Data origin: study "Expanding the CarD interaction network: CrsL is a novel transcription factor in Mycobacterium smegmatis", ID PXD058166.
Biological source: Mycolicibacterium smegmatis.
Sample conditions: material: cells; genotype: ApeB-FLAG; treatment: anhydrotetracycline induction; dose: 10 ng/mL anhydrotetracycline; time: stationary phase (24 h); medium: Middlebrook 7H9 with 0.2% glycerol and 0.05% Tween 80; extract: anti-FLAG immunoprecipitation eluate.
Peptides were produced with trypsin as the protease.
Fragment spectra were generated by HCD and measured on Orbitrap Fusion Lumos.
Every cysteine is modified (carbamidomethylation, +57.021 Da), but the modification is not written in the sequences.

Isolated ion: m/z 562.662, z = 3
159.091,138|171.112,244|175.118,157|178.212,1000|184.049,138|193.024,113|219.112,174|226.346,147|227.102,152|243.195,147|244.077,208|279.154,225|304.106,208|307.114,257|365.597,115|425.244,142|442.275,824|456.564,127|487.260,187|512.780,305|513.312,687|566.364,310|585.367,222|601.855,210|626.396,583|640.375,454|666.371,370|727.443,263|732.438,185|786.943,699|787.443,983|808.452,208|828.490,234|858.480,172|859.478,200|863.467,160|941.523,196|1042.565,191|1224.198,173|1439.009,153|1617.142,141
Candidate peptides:
1. RIGAIEFATTIAPGLR: almost certain
Molecular formula: C76H128N22O21
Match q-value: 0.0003
Protein: Anion-transporting ATPase (MSMEI_6033, I7FME3)
Residues: 117-132
Taxon: Mycolicibacterium smegmatis
Neutral mass: 1684.964 Da
Residues whose order the peaks leave open: R1-E6, P13-L15
Peaks accounted for: 171.112 -> int. IG, 175.118 -> y1, 219.112 -> int. FA, 442.275 -> y4, 513.312 -> y5, 626.396 -> y6, 640.375 -> b6, 727.443 -> y7, 787.443 -> b7, 828.490 -> y8, 858.480 -> b8, 941.523 -> b9-H2O, 1042.565 -> b10-H2O